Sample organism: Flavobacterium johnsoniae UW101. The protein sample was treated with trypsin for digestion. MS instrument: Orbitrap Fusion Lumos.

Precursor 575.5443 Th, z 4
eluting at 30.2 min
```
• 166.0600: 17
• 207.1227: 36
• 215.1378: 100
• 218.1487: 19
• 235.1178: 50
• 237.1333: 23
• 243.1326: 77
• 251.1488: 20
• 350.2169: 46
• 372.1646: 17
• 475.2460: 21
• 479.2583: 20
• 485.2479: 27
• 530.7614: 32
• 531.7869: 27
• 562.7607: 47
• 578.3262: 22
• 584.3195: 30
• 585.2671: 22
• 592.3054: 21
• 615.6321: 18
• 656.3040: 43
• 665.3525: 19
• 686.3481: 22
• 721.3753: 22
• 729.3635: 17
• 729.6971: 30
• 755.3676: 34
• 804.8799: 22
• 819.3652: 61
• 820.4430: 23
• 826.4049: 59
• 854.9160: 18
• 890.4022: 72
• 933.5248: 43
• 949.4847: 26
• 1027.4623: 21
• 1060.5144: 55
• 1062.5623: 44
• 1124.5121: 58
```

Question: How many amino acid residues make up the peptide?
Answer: Its length is 20 residues.

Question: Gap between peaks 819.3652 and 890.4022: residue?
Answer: The peaks are 71.0370 apart, matching alanine (A) with residue mass 71.0371.

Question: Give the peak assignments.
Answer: 218.15 y2 | 585.27 y5 | 656.30 y6 | 819.37 y7 | 890.40 y8 | 1027.46 y9 | 1124.51 y10 | 562.76 y10(2+) | 804.88 y14(2+) | 615.63 y16(3+) | 686.35 y18(3+) | 729.36 y19(3+) | 243.13 b2 | 1062.56 b9 | 531.79 b9(2+) | 592.31 y6-CH4SO | 755.37 y7-CH4SO | 826.40 y8-CH4SO | 1060.51 y10-CH4SO | 530.76 y10-CH4SO(2+) | 215.14 a2 | 207.12 PH-CO internal | 235.12 PH internal | 237.13 HV internal | 251.15 LH internal | 350.22 VLH internal | 372.16 HYA internal | 479.26 EVLH internal | 485.25 HYAI internal | 729.70 y19(3+)+i

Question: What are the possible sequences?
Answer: IEVLHVHYAIPHAYAGYM(ox)AK (confident)

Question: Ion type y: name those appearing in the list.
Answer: y2, y5, y6, y7, y8, y9, y10, y14, y16, y18 and y19.

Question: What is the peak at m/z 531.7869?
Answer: That's b9(2+) at m/z 531.7869, in other words the first 9 residues (IEVLHVHYA), charge 2+.

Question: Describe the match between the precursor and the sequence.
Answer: From the calculated m/z, 575.5478, an error of -6.0 ppm follows.

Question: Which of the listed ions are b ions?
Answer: b2 and b9.